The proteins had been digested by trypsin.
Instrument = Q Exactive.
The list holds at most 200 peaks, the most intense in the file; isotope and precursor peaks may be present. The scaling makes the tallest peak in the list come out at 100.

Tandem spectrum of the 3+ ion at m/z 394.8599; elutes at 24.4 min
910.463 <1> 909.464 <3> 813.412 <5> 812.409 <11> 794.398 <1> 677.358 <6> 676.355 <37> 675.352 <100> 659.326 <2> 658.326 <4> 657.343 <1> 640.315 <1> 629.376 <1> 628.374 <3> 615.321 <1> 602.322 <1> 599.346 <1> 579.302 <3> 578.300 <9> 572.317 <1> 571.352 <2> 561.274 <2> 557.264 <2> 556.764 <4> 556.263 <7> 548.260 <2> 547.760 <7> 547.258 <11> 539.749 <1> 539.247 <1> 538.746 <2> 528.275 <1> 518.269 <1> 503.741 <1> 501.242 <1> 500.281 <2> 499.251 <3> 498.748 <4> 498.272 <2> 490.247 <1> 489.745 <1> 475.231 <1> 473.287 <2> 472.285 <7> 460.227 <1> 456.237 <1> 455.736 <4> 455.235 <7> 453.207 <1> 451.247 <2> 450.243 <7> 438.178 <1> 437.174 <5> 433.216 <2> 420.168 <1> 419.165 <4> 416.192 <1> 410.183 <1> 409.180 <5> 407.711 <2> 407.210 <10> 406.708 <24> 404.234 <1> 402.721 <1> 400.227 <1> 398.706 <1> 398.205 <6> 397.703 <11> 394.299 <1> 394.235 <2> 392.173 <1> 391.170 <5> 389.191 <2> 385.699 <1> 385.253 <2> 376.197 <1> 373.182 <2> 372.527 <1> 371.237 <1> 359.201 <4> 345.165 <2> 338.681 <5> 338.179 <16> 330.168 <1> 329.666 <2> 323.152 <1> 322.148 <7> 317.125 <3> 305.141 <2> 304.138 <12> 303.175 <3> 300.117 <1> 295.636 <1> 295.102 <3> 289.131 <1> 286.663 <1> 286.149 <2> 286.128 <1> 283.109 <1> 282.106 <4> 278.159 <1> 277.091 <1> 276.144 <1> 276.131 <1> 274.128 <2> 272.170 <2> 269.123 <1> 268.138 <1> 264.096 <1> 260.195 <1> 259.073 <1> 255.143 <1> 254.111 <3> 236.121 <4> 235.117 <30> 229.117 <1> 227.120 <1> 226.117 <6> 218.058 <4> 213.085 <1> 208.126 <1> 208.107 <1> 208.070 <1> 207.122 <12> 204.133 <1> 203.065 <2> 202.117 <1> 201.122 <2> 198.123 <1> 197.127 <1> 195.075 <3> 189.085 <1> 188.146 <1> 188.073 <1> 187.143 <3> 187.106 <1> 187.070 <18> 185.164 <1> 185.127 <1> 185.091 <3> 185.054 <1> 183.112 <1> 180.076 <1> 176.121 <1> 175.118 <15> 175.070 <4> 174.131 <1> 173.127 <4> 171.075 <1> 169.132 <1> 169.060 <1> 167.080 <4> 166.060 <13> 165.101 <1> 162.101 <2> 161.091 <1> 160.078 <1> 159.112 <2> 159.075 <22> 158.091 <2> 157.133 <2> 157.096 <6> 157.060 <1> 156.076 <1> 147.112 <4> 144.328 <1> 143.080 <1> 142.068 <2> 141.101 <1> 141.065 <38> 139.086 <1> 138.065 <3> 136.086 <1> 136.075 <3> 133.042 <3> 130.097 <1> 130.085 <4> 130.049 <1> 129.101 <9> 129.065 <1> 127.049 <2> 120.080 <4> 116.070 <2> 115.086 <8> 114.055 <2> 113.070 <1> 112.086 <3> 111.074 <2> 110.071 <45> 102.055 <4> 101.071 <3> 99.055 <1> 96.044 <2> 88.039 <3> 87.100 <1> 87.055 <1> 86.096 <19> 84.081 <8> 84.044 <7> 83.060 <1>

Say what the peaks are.
175.118: y1 +R
303.175: y2 +Q
450.243: y3 +F
578.300: y4 +Q
675.352: y5 +P
338.179: y5++
812.409: y6 +H
406.708: y6++
909.464: y7 +P
455.235: y7++
498.748: y8++ +S
556.263: y9++ +D
187.070: b2 +AD
158.091: y1-NH3
286.149: y2-NH3
433.216: y3-NH3
561.274: y4-NH3
658.326: y5-NH3
329.666: y5-NH3++
489.745: y8-H2O++
547.258: y9-H2O++
169.060: b2-H2O
159.075: a2
157.096: internal-SP-CO
167.080: internal-SP-H2O
175.070: internal-DS-CO
185.054: internal-DS-H2O
185.091: internal-SP
198.123: internal-PQ-CO
203.065: internal-DS
207.122: internal-PH-CO
226.117: internal-PQ
235.117: internal-PH
276.131: internal-QF
282.106: internal-DSP-H2O
300.117: internal-DSP
304.138: internal-SPH-H2O
322.148: internal-SPH
373.182: internal-PQF
437.174: internal-DSPH
460.227: internal-PHPQ
501.242: internal-PQFQ
84.044: immonium Q-NH3
88.039: immonium D
101.071: immonium Q
110.071: immonium H
112.086: immonium R-NH3
120.080: immonium F
111.074: immonium H iso1
160.078: a2 iso1
176.121: y1 iso1
188.073: b2 iso1
208.126: internal-PH-CO iso1
227.120: internal-PQ iso1
236.121: internal-PH iso1
283.109: internal-DSP-H2O iso1
305.141: internal-SPH-H2O iso1
323.152: internal-SPH iso1
330.168: y5-NH3++ iso1
338.681: y5++ iso1
407.210: y6++ iso1
407.711: y6++ iso2
438.178: internal-DSPH iso1
451.247: y3 iso1
455.736: y7++ iso1
456.237: y7++ iso2
490.247: y8-H2O++ iso1
499.251: y8++ iso1
547.760: y9-H2O++ iso1
548.260: y9-H2O++ iso2
556.764: y9++ iso1
557.264: y9++ iso2
579.302: y4 iso1
659.326: y5-NH3 iso1
676.355: y5 iso1
677.358: y5 iso2
813.412: y6 iso1
910.463: y7 iso1

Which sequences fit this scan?
ADSPHPQFQR
Conf.: near certain, 99%

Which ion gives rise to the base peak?
The peak at m/z 675.352 comes from y5, that is, the last 5 residues (PQFQR), charge 1+.

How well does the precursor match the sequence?
The calculated m/z is 394.8599, so the error is +0.1 ppm.

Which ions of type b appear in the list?
b2.

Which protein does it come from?
Cystathionine beta-synthase (CBS, A0A671XCX4), residues 85 to 94.